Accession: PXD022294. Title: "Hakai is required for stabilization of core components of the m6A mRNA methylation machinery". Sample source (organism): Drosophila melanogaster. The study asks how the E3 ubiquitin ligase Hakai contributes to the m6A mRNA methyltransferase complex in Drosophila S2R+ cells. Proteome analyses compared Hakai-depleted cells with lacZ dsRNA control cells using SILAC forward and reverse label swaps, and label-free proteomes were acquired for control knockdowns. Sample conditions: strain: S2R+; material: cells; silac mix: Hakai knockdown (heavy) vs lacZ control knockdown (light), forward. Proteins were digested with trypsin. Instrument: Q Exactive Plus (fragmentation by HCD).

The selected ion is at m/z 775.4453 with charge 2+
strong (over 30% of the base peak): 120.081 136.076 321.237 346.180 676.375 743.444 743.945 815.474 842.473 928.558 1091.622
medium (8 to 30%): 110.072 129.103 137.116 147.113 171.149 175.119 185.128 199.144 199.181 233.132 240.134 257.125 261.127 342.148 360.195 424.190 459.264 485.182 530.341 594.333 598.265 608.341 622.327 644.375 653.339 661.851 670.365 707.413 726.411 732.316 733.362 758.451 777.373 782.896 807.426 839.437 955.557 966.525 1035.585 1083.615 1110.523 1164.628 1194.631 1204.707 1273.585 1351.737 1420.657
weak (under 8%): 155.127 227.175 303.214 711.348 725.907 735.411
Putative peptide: VVM(+15.99)LYLGLDNIRK
Chance of being right: 0.99
Modifications: oxidation on M3
Elemental formula: C70H120N18O19S
Matched intensity: 58%
Cleavages seen: 10 of 12
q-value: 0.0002
Taxon: Drosophila melanogaster
Neutral mass: 1548.876 Da
Residues whose order the peaks leave open: L8-D9, N10-I11
Peak annotations: 129.103 [y1-H2O], 136.076 [immonium Y], 147.113 [y1], 171.149 [a2], 199.144 [b2], 233.132 [int M(+15.99)L-CO], 261.127 [int M(+15.99)L], 303.214 [y2], 346.180 [b3], 360.195 [int VM(+15.99)L], 424.190 [int M(+15.99)LY], 459.264 [b4], 530.341 [y4], 594.333 [a5], 622.327 [b5], 644.375 [y11-CH4SO++], 676.375 [y11++], 707.413 [a6], 725.907 [y12++], 726.411 [y12++ 13C], 735.411 [b6], 743.444 [p-CH4SO++], 743.945 [p-CH4SO++ 13C], 758.451 [y6], 815.474 [y7], 928.558 [y8], 1091.622 [y9], 1204.707 [y10], 1351.737 [y11]